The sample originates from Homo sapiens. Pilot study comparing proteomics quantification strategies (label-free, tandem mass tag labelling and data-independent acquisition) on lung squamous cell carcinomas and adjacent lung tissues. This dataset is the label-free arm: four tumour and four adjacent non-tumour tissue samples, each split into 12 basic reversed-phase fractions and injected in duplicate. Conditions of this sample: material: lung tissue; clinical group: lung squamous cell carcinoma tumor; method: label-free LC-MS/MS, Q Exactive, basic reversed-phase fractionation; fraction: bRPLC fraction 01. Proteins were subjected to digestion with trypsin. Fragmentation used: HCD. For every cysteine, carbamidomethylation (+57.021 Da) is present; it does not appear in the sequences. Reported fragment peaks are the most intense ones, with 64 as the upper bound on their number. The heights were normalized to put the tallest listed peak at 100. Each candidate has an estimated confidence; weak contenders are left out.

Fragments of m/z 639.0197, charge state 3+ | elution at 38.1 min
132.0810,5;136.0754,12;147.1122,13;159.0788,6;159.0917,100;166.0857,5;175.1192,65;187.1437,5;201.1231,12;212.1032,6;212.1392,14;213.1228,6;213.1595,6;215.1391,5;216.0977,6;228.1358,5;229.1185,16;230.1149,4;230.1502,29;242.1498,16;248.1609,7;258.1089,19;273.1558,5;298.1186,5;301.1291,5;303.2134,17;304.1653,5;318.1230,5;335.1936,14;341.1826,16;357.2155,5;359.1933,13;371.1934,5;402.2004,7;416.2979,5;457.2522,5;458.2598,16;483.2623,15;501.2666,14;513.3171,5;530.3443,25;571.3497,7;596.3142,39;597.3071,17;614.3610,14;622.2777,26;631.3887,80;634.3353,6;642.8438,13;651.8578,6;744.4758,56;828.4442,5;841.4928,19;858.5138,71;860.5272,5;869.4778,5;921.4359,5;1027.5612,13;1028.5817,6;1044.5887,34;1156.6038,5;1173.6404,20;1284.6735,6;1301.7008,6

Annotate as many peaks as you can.
y1 at 175.1192, y2 at 303.2134, y3 at 416.2979, y4 at 530.3443, y5 at 631.3887, y6 at 744.4758, y7 at 858.5138, y8 at 1044.5887, y9 at 1173.6404, y10 at 1301.7008, b2 at 273.1558, b3 at 402.2004, b4 at 501.2666, b5 at 614.3610, b10 at 1284.6735, b10 2+ at 642.8438, y4-NH3 at 513.3171, y7-NH3 at 841.4928, y8-NH3 at 1027.5612, y9-NH3 at 1156.6038, b4-H2O at 483.2623, internal LT-CO at 187.1437, internal EV-CO at 201.1231, internal VI at 213.1595, internal LT at 215.1391, internal TN at 216.0977, internal NL at 228.1358, internal EV at 229.1185, internal QE-CO at 230.1149, internal IQ at 242.1498, internal QE at 258.1089, internal WN at 301.1291, internal KEV at 357.2155, internal IQE at 371.1934, immonium W at 159.0917

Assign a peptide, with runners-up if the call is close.
1. (carb)-TKEVIQEWNLTNIKR: 0.99

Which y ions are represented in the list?
y1, y2, y3, y4, y5, y6, y7, y8, y9 and y10.

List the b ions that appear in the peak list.
b2, b3, b4, b5 and b10.